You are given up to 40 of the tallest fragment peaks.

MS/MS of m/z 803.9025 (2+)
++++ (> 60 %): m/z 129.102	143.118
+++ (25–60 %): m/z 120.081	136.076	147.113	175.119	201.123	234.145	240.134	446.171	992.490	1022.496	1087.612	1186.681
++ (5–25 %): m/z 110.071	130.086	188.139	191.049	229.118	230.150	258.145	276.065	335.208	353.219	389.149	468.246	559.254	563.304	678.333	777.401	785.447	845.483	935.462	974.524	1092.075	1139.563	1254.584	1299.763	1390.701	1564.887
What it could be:
* [Glu->pyro-Glu]-EKIDFSQVDSEISK - 99%
Calculated mass: 1605.7886 Da; Mass error: +1.1 ppm; Matched intensity: 38%; Bonds covered: 9 of 13; Residues the ladder does not order: E1-K2, S6-Q7, S10-I12
Peak assignments: 120.081 = immonium F, 129.102 = y1-H2O, 130.086 = y1-NH3, 147.113 = y1, 234.145 = y2, 240.134 = b2, 335.208 = b3-H2O, 353.219 = b3, 468.246 = b4, 563.304 = y5, 678.333 = y6, 777.401 = y7, 992.490 = y9, 1139.563 = y10, 1254.584 = y11

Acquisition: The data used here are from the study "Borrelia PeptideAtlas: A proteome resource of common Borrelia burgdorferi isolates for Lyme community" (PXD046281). The sample was sourced from Borreliella burgdorferi. Recorded for this sample: run type: fraction series; strain: B31-5A4; extract: total proteome, high pH reversed-phase fractionation; fraction: fraction 9.